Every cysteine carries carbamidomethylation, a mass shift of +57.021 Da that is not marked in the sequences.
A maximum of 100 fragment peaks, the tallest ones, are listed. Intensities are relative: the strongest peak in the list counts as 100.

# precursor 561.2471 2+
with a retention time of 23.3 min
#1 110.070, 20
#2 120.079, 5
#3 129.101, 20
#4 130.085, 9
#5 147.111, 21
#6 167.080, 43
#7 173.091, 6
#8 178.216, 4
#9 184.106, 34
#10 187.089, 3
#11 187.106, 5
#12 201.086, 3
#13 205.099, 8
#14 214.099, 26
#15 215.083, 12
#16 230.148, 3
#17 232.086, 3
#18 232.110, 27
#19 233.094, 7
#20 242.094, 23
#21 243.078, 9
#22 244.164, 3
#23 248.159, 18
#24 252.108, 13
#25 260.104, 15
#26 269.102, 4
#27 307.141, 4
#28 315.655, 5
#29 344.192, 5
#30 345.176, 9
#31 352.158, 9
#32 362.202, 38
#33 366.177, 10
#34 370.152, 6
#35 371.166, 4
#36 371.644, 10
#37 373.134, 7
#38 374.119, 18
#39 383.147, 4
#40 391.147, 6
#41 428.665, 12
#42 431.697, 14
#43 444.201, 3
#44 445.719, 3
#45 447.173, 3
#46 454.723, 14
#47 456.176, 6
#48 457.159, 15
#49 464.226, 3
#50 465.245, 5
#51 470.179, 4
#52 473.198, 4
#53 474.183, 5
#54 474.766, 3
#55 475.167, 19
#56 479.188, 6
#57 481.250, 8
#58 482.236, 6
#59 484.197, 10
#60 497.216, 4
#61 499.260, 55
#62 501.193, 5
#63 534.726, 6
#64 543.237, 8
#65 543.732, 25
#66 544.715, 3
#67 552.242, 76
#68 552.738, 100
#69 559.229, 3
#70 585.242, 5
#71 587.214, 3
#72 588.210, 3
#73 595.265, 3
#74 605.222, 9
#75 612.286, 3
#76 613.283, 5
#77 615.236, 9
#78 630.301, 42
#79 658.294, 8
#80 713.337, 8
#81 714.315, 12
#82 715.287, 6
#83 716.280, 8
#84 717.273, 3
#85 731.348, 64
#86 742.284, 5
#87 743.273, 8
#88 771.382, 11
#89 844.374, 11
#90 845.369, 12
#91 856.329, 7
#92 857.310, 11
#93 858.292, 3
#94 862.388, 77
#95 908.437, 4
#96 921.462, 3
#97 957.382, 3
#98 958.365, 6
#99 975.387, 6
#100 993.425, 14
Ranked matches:
- QMMTMHNTK (confidence 99%)
Elemental formula: C44H76N14O14S3
Theoretical neutral mass: 1120.4828 Da
Error: -2.8 ppm
Explained intensity: 74%
Species: Homo sapiens
Order not fixed by the main ion series: none
Fragment matches:
110.070 → imm(H)
129.101 → y1-H2O
130.085 → y1-NH3
147.111 → y1
205.099 → internal MT-CO
215.083 → internal MT-H2O
230.148 → y2-H2O
232.110 → a2
233.094 → internal MT
242.094 → b2-H2O
243.078 → b2-NH3
248.159 → y2
252.108 → internal HN
260.104 → b2
307.141 → y5-NH3++
315.655 → y5++
344.192 → y3-H2O
345.176 → y3-NH3
362.202 → y3
366.177 → y6++
370.152 → internal TMH
371.644 → b6-H2O++
373.134 → b3-H2O
374.119 → b3-NH3
383.147 → internal MHN
391.147 → b3
428.665 → b7-H2O++
431.697 → y7++
474.183 → b4-H2O
475.167 → b4-NH3
479.188 → b8-H2O++
481.250 → y4-H2O
482.236 → y4-NH3
484.197 → internal TMHN
497.216 → y8++
499.260 → y4
501.193 → internal MTMH
552.242 → precursor-H2O++
552.738 → precursor-NH3++
605.222 → b5-H2O
612.286 → y5-H2O
630.301 → y5
713.337 → y6-H2O
714.315 → y6-NH3
731.348 → y6
742.284 → b6-H2O
743.273 → b6-NH3
844.374 → y7-H2O
845.369 → y7-NH3
856.329 → b7-H2O
857.310 → b7-NH3
862.388 → y7
957.382 → b8-H2O
958.365 → b8-NH3
975.387 → b8
993.425 → y8

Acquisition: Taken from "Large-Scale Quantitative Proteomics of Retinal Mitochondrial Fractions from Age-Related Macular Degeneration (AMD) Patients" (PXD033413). Organism: Homo sapiens. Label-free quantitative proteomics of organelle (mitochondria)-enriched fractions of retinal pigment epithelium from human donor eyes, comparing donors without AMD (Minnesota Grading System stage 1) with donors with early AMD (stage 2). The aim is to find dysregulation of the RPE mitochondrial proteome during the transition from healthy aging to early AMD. The sample: material: retinal pigment epithelium, organelle-enriched fraction; clinical group: no AMD (Minnesota Grading System stage 1). The protease here was trypsin. Recorded on Orbitrap Fusion Lumos.